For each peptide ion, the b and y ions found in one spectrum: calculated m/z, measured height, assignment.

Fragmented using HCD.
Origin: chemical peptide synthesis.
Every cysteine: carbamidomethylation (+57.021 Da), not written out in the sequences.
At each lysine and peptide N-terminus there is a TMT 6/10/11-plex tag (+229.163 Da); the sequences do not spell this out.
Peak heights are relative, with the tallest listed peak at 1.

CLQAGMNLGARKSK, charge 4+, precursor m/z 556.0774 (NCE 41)
- m/z 390.201 intensité 1.00 "b1"
- m/z 759.402 intensité 0.79 "b5"
- m/z 795.979 intensité 0.78 "y11++"
- m/z 631.344 intensité 0.76 "b3"
- m/z 503.285 intensité 0.69 "b2"
- m/z 760.461 intensité 0.54 "y10++"
- m/z 860.009 intensité 0.43 "y12++"
- m/z 376.276 intensité 0.42 "y1"
- m/z 666.430 intensité 0.39 "y8++"
- m/z 702.381 intensité 0.36 "b4"
- m/z 552.866 intensité 0.32 "y6++"
- m/z 916.551 intensité 0.32 "y13++"
- m/z 463.308 intensité 0.28 "y2"
- m/z 890.443 intensité 0.22 "b6"
- m/z 611.370 intensité 0.21 "y13+++"
- m/z 1004.485 intensité 0.19 "b7"
- m/z 609.408 intensité 0.16 "y7++"
- m/z 410.786 intensité 0.15 "y3++"
- m/z 488.302 intensité 0.14 "y9+++"
- m/z 731.950 intensité 0.14 "y9++"
- m/z 406.608 intensité 0.09 "y7+++"
- m/z 507.310 intensité 0.09 "y10+++"
- m/z 530.989 intensité 0.08 "y11+++"
- m/z 701.368 intensité 0.08 "b11++"
- m/z 444.622 intensité 0.07 "y8+++"
- m/z 573.675 intensité 0.07 "y12+++"
- m/z 368.913 intensité 0.05 "y6+++"
- m/z 524.356 intensité 0.04 "y5++"

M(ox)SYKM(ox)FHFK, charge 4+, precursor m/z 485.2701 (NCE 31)
- m/z 523.344 intensité 1.00 "y2"
- m/z 376.276 intensité 0.43 "y1"
- m/z 330.705 intensité 0.22 "y3++"
- m/z 492.783 intensité 0.21 "b4++"
- m/z 660.403 intensité 0.17 "y3"
- m/z 566.301 intensité 0.15 "b5++"
- m/z 639.835 intensité 0.15 "b6++"
- m/z 492.281 intensité 0.09 "y7+++"
- m/z 472.579 intensité 0.07 "b7+++"
- m/z 521.292 intensité 0.06 "y8+++"
- m/z 404.239 intensité 0.04 "y4++"
- m/z 262.176 intensité 0.03 "y2++"
- m/z 464.238 intensité 0.03 "b2"
- m/z 708.364 intensité 0.03 "b7++"
- m/z 807.471 intensité 0.03 "y4"
- m/z 477.757 intensité 0.02 "y5++"
- m/z 781.434 intensité 0.01 "y8++"

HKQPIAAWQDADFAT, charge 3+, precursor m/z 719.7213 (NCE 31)
- m/z 602.882 intensité 1.00 "b7++"
- m/z 910.496 intensité 0.93 "b12++"
- m/z 567.363 intensité 0.43 "b6++"
- m/z 695.922 intensité 0.36 "b8++"
- m/z 531.845 intensité 0.30 "b5++"
- m/z 817.464 intensité 0.27 "b10++"
- m/z 759.951 intensité 0.21 "b9++"
- m/z 426.776 intensité 0.16 "b3++"
- m/z 191.103 intensité 0.10 "y2"
- m/z 120.066 intensité 0.08 "y1"
- m/z 852.983 intensité 0.08 "b11++"
- m/z 852.546 intensité 0.05 "b3"
- m/z 984.031 intensité 0.05 "b13++"
- m/z 367.229 intensité 0.04 "b1"
- m/z 362.747 intensité 0.03 "b2++"
- m/z 475.303 intensité 0.02 "b4++"
- m/z 724.487 intensité 0.02 "b2"
- m/z 1062.682 intensité 0.02 "b5"
- m/z 1133.719 intensité 0.02 "b6"
- m/z 1204.757 intensité 0.02 "b7"
- m/z 338.171 intensité 0.01 "y3"

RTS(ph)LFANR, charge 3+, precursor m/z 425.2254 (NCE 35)
- m/z 360.199 intensité 1.00 "y3"
- m/z 507.267 intensité 0.79 "y4"
- m/z 175.119 intensité 0.53 "y1"
- m/z 193.639 intensité 0.27 "b1++"
- m/z 620.352 intensité 0.22 "y5"
- m/z 289.162 intensité 0.20 "y2"
- m/z 244.163 intensité 0.19 "b2++"
- m/z 254.137 intensité 0.14 "y4++"
- m/z 327.662 intensité 0.11 "b3++"
- m/z 457.739 intensité 0.06 "b5++"
- m/z 493.257 intensité 0.06 "b6++"
- m/z 180.603 intensité 0.02 "y3++"
- m/z 550.279 intensité 0.02 "b7++"

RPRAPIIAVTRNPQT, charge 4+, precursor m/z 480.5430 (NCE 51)
- m/z 460.803 intensité 1.00 "b6++"
- m/z 404.261 intensité 0.75 "b5++"
- m/z 320.216 intensité 0.51 "b3++"
- m/z 269.843 intensité 0.46 "b5+++"
- m/z 517.345 intensité 0.41 "b7++"
- m/z 552.864 intensité 0.37 "b8++"
- m/z 120.066 intensité 0.36 "y1"
- m/z 213.813 intensité 0.23 "b3+++"
- m/z 386.271 intensité 0.21 "b1"
- m/z 716.369 intensité 0.17 "y6"
- m/z 355.735 intensité 0.16 "b4++"
- m/z 237.492 intensité 0.14 "b4+++"
- m/z 307.538 intensité 0.14 "b6+++"
- m/z 193.639 intensité 0.12 "b1++"
- m/z 345.177 intensité 0.11 "y3"
- m/z 483.324 intensité 0.09 "b2"
- m/z 487.651 intensité 0.09 "b11+++"
- m/z 615.321 intensité 0.09 "y5"
- m/z 602.398 intensité 0.07 "b9++"
- m/z 652.922 intensité 0.06 "b10++"
- m/z 525.665 intensité 0.05 "b12+++"
- m/z 815.437 intensité 0.05 "y7"
- m/z 920.599 intensité 0.05 "b6"
- m/z 368.912 intensité 0.04 "b8+++"
- m/z 807.515 intensité 0.04 "b5"
- m/z 242.166 intensité 0.03 "b2++"
- m/z 248.124 intensité 0.02 "y2"
- m/z 558.016 intensité 0.02 "b13+++"
- m/z 710.462 intensité 0.02 "b4"